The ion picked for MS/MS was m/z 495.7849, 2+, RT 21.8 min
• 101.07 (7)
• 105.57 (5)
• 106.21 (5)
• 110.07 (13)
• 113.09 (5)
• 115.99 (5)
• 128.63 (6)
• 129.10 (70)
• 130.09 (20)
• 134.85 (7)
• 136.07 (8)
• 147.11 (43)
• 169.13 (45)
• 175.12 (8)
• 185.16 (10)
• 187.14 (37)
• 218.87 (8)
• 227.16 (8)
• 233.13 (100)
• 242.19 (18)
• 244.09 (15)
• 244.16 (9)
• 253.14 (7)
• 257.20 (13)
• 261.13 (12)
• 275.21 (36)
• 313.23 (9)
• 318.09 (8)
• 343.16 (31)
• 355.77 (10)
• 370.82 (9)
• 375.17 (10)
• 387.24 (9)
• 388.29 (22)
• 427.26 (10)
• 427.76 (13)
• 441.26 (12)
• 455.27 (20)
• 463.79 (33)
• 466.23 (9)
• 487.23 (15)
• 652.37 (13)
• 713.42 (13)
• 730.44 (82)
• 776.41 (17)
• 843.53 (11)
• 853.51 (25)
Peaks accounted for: 147.11 -> y1 +K | 275.21 -> y2 +K | 388.29 -> y3 +I | 730.44 -> y6 +NEV | 843.53 -> y7 +I | 261.13 -> b2 +M[+15.9949]I | 375.17 -> b3 +N | 129.10 -> y1-H2O | 130.09 -> y1-NH3 | 257.20 -> y2-H2O | 713.42 -> y6-NH3 | 652.37 -> b6-CH4SO | 233.13 -> a2 | 463.79 -> p-CH4SO²⁺ | 343.16 -> internal-NEV
Likeliest peptide: M[+15.9949]INEVIKK [firm]
Formula: C43H79N11O13S; Calculated monoisotopic mass: 989.5580 Da; Error: -2.7 ppm; Backbone bonds with an ion: 6 of 7; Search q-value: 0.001; From protein: DUF4199 domain-containing protein (Fjoh_0110, A5FNR3); Order taken from the database: E4-V5

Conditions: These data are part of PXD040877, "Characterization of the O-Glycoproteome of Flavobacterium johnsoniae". Organism: Flavobacterium johnsoniae UW101. Conditions of this sample: strain: UW101; extract: SDS-PAGE gel bands, trypsin digest. Enzymatic digestion was performed using trypsin. Acquisition instrument: Orbitrap Fusion Lumos.